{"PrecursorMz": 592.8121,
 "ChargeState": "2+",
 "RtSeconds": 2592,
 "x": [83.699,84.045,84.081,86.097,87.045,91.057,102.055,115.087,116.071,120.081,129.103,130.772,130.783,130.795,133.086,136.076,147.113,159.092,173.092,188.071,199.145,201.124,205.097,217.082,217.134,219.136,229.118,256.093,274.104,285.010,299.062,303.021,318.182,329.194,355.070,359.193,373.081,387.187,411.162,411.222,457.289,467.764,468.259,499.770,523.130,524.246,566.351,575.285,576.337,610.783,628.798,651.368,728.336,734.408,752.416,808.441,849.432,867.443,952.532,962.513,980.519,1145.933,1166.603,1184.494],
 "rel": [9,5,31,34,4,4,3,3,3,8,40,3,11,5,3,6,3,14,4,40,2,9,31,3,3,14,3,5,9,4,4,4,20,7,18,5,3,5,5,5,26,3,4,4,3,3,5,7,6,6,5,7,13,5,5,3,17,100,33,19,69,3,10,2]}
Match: ATRKHGTDLW
Match confidence: 99%
Formula: C52H81N17O15; Calculated monoisotopic mass: 1183.6098 Da; Share of listed intensity explained: 64%; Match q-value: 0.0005; From protein: ADP-ribosylation factor GTPase-activating protein 3 (ARFGAP3, Q9NP61); Location: 124-133; Organism: Homo sapiens; Precursor neutral mass: 1183.610 Da
Fragment annotation:
84.081,K-NH3 immonium
86.097,L/I immonium
159.092,W immonium
173.092,b_2
201.124,internal DL-CO
205.097,y_1
217.082,internal TD
229.118,internal DL
256.093,internal GTD-H2O
274.104,internal GTD
318.182,y_2
329.194,b_3
387.187,internal GTDL
411.162,internal HGTD
457.289,b_4
576.337,b_5-H2O
651.368,b_6
728.336,y_6
734.408,b_7-H2O
752.416,b_7
849.432,b_8-H2O
867.443,b_8
952.532,a_9
962.513,b_9-H2O
980.519,b_9

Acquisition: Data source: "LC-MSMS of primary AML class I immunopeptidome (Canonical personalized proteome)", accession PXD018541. Species: Homo sapiens. The sample: material: leukemic blasts; clinical group: acute myeloid leukemia; extract: MHC class I peptides. The workflow contained no protease digestion step. Data acquired on Q Exactive HF.